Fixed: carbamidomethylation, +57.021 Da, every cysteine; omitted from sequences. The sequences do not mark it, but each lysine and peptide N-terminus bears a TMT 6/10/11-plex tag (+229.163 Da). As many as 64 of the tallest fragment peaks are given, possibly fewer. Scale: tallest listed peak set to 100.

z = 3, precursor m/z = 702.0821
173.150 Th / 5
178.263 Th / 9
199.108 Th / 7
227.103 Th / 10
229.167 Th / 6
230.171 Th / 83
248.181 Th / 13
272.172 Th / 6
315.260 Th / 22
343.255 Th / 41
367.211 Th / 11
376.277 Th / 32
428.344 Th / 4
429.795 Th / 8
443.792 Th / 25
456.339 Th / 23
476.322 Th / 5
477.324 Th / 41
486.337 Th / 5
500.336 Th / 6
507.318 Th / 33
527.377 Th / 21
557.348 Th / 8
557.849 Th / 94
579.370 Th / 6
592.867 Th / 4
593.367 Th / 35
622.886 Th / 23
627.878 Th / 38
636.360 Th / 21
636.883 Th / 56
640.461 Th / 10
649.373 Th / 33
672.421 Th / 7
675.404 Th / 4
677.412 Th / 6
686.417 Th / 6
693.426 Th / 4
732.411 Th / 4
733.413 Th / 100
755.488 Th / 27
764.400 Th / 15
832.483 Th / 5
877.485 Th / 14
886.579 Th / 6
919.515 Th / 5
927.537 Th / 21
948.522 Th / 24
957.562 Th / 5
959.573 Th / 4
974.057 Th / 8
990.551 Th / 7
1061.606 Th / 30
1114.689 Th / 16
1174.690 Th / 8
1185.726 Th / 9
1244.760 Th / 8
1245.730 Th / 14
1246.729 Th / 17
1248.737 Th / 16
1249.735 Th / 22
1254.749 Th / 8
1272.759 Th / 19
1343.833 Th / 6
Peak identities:
m/z 376.277: y1+ +K
m/z 507.318: y2+ +M
m/z 636.360: y3+ +E
m/z 733.413: y4+ +P
m/z 367.211: y4++
m/z 832.483: y5+ +V
m/z 919.515: y6+ +S
m/z 990.551: y7+ +A
m/z 343.255: b1+ +L
m/z 886.579: b4+ +KGE
m/z 443.792: b4++
m/z 500.336: b5++ +I
m/z 1114.689: b6+ +D
m/z 557.849: b6++
m/z 1185.726: b7+ +A
m/z 593.367: b7++
m/z 1272.759: b8+ +S
m/z 636.883: b8++
m/z 686.417: b9++ +V
m/z 1254.749: b8-H2O+
m/z 627.878: b8-H2O++
m/z 677.412: b9-H2O++
m/z 315.260: a1+
m/z 1244.760: a8+
m/z 199.108: int. PE-CO
m/z 227.103: int. PE
m/z 230.171: intact tag
Putative peptide: LKGEIDASVPEMK (confidence 99%)
Mods: only the fixed ones; Monoisotopic mass: 2103.2218 Da; Backbone bonds with an ion: 10 of 12; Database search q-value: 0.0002; Organism: Cricetulus griseus; Observed mass: 2103.224 Da
Another precursor seems to contribute: IIALDGDTK, charge 2, m/z 702.43; its peaks: b2+ 456.339, y2+ 477.324, b3+ 527.377, b4+ 640.461, y4+ 649.373, b5+ 755.488, y5+ 764.400, y6+ 877.485, b7+ 927.537, y7+ 948.522, y8+ 1061.606

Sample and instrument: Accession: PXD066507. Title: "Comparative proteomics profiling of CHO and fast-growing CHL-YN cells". The sample comes from Cricetulus griseus. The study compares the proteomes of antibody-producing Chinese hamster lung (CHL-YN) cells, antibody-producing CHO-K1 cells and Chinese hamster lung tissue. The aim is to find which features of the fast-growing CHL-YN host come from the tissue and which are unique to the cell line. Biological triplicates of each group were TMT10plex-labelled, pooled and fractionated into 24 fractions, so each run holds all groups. RIPA lysis, DTT/iodoacetamide, SP3 cleanup, on-bead trypsin digestion, TMT10plex labelling, pooling, basic reversed-phase fractionation into 24 fractions; nanoLC C18 90 min gradient, Orbitrap Fusion Lumos, data-dependent top-15 HCD MS2. The sample: tmt channels: CHO-K1-IgG cells, CHL-YN-IgG cells, lung tissue (triplicates); fraction: 12. Cleaved with trypsin. How were the spectra acquired? On Orbitrap Fusion Lumos, using HCD.